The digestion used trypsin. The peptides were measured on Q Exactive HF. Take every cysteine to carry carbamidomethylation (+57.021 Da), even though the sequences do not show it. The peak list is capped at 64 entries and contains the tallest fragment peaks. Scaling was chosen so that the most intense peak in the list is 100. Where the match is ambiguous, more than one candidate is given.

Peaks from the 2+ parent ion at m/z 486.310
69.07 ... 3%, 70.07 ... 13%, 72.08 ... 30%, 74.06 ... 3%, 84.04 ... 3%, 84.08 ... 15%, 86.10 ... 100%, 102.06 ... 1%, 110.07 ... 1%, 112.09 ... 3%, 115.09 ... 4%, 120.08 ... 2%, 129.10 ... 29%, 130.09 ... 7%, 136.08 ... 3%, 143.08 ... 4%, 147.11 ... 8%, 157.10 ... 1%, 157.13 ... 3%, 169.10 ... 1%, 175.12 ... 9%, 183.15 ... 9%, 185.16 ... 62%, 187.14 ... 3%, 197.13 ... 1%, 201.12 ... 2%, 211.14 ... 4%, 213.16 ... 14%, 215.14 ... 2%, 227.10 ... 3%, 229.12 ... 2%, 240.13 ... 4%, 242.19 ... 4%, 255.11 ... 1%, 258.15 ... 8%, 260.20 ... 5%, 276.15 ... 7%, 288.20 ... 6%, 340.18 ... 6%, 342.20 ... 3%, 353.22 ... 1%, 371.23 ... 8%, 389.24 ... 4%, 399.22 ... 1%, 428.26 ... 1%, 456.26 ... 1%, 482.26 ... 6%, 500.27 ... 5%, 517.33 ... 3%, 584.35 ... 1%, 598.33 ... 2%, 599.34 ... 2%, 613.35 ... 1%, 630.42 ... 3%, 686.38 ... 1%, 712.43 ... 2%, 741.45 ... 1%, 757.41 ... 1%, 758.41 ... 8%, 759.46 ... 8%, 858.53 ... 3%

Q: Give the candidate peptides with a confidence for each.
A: IVELKEIK
Certainty: 99%

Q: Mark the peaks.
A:
72.08,immonium V
84.04,immonium E-H2O
84.08,immonium K-NH3
86.10,immonium L/I
102.06,immonium E
129.10,y1-H2O
130.09,y1-NH3
147.11,y1
185.16,a2
201.12,int. VE-CO
213.16,b2
229.12,int. VE
240.13,int. KE-H2O
242.19,y2-H2O
258.15,int. KE
260.20,y2
342.20,b3
371.23,y3-H2O
389.24,y3
500.27,int. ELKE
517.33,y4
630.42,y5
712.43,b6
741.45,y6-H2O
759.46,y6
858.53,y7

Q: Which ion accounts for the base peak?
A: m/z 86.10 is assigned as immonium L/I, that is, the immonium ion of leucine or isoleucine.

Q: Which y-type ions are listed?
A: y1, y2, y3, y4, y5, y6 and y7.

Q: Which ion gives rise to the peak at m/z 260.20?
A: The annotation at m/z 260.20 is y2, which stands for the last 2 residues (IK), charge 1+.

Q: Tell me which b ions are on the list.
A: b2, b3 and b6.